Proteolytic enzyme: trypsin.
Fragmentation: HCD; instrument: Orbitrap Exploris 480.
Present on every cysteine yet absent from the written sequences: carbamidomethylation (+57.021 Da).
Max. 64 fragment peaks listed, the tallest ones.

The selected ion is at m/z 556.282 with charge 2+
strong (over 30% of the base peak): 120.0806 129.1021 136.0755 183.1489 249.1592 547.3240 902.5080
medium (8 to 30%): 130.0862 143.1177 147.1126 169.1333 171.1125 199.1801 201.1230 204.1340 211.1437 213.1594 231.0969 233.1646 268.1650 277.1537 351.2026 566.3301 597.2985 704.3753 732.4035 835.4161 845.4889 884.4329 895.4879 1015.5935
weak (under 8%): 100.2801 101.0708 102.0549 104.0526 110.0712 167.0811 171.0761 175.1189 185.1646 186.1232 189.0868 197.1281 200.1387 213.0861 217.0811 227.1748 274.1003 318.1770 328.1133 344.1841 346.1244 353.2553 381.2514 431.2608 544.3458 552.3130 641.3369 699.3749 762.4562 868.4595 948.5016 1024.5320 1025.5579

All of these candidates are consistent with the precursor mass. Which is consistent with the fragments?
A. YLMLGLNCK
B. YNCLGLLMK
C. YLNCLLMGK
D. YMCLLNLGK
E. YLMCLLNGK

E, sequence YLMCLLNGK.

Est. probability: 99%
Ions assigned: 147.11 is y1, 204.13 is y2, 318.18 is y3, 431.26 is y4, 544.35 is y5, 704.38 is y6, 835.42 is y7, 948.50 is y8, 277.15 is b2, 129.10 is y1-H2O, 130.09 is y1-NH3, 186.12 is y2-H2O, 249.16 is a2, 104.05 is immonium M, 136.08 is immonium Y